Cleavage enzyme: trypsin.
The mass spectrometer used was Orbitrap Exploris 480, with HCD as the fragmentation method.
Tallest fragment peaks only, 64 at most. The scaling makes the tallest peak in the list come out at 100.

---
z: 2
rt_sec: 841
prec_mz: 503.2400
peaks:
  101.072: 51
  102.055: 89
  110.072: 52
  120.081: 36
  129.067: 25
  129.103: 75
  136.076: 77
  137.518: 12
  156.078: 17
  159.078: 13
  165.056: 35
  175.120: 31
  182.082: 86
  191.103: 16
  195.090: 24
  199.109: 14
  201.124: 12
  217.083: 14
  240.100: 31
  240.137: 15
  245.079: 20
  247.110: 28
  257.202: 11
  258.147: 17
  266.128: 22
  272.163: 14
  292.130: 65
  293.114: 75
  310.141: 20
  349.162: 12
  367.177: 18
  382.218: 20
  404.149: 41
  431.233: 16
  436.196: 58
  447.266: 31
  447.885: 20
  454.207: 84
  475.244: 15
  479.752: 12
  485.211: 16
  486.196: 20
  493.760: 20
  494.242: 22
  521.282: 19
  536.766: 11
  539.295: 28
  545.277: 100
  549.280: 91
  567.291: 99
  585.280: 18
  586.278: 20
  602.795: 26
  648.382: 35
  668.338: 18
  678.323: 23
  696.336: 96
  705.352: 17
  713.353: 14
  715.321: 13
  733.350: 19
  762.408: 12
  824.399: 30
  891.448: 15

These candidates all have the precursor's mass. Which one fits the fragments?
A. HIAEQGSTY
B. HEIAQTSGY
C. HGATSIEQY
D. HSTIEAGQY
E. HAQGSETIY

C (HGATSIEQY). The b and y ion matches total 2 for A, 2 for B, 9 for C, 4 for D and 2 for E.

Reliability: 0.99
Annotation: 567.291 = b6+; 696.336 = b7+; 549.280 = b6-H2O+; 102.055 = immonium E; 182.082 = y1+; 454.207 = b5+; 136.076 = immonium Y; 293.114 = y2-NH3+; 292.130 = y2-H2O+; 436.196 = b5-H2O+; 110.072 = immonium H; 101.072 = immonium Q; 824.399 = b8+; 539.295 = a6+; 129.067 = int GA; 195.090 = b2+; 678.323 = b7-H2O+; 494.242 = precursor-H2O++; 266.128 = b3+; 310.141 = y2+; 367.177 = b4+; 668.338 = a7+; 349.162 = b4-H2O+; 201.124 = int SI